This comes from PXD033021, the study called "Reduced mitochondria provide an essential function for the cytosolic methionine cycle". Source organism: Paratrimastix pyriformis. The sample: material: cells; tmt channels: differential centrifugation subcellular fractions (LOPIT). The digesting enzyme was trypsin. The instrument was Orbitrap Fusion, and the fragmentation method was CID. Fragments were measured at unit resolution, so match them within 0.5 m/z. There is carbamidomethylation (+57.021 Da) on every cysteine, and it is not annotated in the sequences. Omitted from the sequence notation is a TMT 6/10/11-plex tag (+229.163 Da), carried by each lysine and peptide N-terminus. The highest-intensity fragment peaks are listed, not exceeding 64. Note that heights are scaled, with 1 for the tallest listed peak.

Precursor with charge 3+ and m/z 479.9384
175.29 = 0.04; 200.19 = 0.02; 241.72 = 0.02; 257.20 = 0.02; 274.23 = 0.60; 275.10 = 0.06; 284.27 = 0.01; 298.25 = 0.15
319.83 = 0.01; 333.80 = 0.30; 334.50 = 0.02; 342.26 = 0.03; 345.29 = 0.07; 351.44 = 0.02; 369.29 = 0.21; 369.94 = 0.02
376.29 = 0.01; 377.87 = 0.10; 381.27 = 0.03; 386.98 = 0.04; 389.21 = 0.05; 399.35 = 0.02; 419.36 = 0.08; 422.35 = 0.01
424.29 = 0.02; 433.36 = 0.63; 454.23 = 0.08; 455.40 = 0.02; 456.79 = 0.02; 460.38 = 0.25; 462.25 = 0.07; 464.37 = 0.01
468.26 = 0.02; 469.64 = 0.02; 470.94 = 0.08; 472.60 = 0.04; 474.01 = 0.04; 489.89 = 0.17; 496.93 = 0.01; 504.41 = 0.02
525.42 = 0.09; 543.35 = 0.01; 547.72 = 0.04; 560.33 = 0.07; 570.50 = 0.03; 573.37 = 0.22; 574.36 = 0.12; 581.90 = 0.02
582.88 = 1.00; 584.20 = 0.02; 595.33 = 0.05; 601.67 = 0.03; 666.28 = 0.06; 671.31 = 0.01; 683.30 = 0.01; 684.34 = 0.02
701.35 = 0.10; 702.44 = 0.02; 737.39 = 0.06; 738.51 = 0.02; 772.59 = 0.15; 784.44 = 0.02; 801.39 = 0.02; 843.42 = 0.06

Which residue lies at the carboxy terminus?
That is arginine (R).

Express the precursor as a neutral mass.
1436.793 Da, calculated as (m/z − 1.00728) × 3.

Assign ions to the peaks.
582.88  b9(2+)
433.36  b6(2+)
274.23  y2
333.80  b4(2+)
460.38  y4
573.37  y5
369.29  b5(2+)
489.89  b7(2+)
772.59  y7
298.25  b3(2+)
701.35  y6
377.87  y7-H2O(2+)
525.42  b8(2+)
454.23  a2
345.29  b1
666.28  b4
843.42  y8
737.39  b5
595.33  b3
389.21  y3
175.29  y1
386.98  y7(2+)
702.44  y6+i
738.51  b5+i

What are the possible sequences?
DHLAAQLADVR
Certainty: 99%

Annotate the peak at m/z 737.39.
It is b5 at m/z 737.39: the first 5 residues (DHLAA), charge 1+.

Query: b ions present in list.
b1, b3, b4, b5, b6, b7, b8 and b9.